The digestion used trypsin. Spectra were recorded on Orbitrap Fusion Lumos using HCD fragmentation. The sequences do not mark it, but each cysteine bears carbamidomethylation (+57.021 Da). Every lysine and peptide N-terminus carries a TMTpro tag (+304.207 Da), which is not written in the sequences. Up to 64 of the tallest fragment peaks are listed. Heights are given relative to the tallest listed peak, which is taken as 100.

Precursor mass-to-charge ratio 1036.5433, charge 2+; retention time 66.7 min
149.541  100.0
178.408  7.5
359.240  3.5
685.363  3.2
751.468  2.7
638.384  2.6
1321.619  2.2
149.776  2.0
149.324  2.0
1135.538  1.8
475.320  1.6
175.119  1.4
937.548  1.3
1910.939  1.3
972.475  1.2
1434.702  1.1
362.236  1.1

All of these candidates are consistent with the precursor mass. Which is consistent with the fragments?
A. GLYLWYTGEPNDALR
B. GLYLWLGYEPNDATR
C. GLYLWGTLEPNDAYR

A fits best. Per candidate, the matched b and y ions number 12 for A, 9 for B and 9 for C.

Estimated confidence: almost certain, 99%
Fragment assignments: 175.119 [y1+], 359.240 [y3+], 362.236 [b1+], 475.320 [b2+], 638.384 [b3+], 685.363 [y6+], 751.468 [b4+], 937.548 [b5+], 972.475 [y9+], 1135.538 [y10+], 1321.619 [y11+], 1434.702 [y12+]